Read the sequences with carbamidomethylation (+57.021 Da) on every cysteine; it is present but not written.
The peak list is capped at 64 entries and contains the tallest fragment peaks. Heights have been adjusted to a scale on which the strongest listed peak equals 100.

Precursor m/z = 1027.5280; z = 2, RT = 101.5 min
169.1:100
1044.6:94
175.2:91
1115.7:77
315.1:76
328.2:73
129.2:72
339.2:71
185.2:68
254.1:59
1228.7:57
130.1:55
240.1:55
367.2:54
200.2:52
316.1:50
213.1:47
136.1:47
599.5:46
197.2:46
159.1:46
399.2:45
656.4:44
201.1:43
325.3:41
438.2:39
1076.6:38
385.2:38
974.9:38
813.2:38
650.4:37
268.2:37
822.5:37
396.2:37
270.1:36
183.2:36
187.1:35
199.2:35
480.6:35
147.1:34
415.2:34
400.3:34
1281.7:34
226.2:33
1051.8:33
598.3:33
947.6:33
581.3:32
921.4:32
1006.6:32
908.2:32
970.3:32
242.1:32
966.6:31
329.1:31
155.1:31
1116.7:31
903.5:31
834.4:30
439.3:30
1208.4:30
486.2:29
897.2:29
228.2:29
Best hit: ECGHDNLIAPLTFLAVAGR, strong
Precursor error: -0.0 ppm
Bond coverage: 6 of 18
From protein: UPF0336 protein MSMEG_0948 (MSMEG_0948, A0QR13)
Residues: 47-65
Species: Mycolicibacterium smegmatis
Precursor neutral mass: 2053.041 Da
Order not fixed by the main ion series: E1-L7, T12-G18
Ion assignments:
169.1:100 ?
1044.6:94 y10+
175.2:91 y1+
1115.7:77 y11+
315.1:76 ?
328.2:73 ?
129.2:72 ?
339.2:71 ?
185.2:68 ?
254.1:59 ?
1228.7:57 y12+
130.1:55 ?
240.1:55 ?
367.2:54 ?
200.2:52 ?
316.1:50 ?
213.1:47 ?
136.1:47 ?
599.5:46 ?
197.2:46 ?
159.1:46 ?
399.2:45 ?
656.4:44 ?
201.1:43 ?
325.3:41 ?
438.2:39 ?
1076.6:38 ?
385.2:38 ?
974.9:38 ?
813.2:38 ?
650.4:37 ?
268.2:37 ?
822.5:37 ?
396.2:37 ?
270.1:36 ?
183.2:36 ?
187.1:35 ?
199.2:35 ?
480.6:35 ?
147.1:34 ?
415.2:34 ?
400.3:34 ?
1281.7:34 ?
226.2:33 ?
1051.8:33 ?
598.3:33 ?
947.6:33 y9+
581.3:32 ?
921.4:32 ?
1006.6:32 ?
908.2:32 ?
970.3:32 ?
242.1:32 ?
966.6:31 ?
329.1:31 ?
155.1:31 ?
1116.7:31 y11+ 13C
903.5:31 ?
834.4:30 y8+
439.3:30 ?
1208.4:30 ?
486.2:29 ?
897.2:29 ?
228.2:29 y5-H2O++

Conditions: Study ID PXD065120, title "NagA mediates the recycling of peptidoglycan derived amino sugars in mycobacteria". Biological source: Mycolicibacterium smegmatis. Conditions of this sample: material: whole cells; medium: Middlebrook 7H9; time: mid-exponential phase (OD600 0.8); genotype: wild type. Proteins were proteolysed with trypsin. The mass spectrometer was Orbitrap Fusion. The fragment scans are low resolution (about ±0.5 m/z).